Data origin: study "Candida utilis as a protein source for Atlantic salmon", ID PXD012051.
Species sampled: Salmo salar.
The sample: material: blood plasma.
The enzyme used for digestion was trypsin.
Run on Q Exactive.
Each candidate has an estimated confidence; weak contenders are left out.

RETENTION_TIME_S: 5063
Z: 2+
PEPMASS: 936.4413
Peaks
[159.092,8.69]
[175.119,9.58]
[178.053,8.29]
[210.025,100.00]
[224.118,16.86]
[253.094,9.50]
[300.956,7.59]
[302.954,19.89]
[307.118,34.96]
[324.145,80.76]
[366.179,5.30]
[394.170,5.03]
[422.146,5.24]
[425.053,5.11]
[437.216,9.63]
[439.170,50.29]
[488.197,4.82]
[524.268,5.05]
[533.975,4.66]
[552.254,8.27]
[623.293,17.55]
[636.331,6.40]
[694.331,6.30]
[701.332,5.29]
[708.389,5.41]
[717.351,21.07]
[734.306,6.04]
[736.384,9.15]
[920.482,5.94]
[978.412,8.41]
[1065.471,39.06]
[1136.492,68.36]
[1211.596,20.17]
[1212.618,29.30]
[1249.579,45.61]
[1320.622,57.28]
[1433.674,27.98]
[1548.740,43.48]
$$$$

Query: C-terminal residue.
The residue is arginine (R).

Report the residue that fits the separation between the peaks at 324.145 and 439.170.
Observed 115.025, residue mass 115.027, matched to aspartate (D).

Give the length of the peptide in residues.
A total of 15 residues.

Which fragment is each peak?
159.092	imm W
175.119	y1
253.094	internal HD
324.145	b2
366.179	internal HDI
437.216	internal HDIA
439.170	b3
552.254	b4
623.293	b5
717.351	y5
736.384	b6
978.412	y7
1065.471	y8
1136.492	y9
1249.579	y10
1320.622	y11
1548.740	y13

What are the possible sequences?
- WHDIAIASTC[+57.0215]PWMQR (confidence 99%)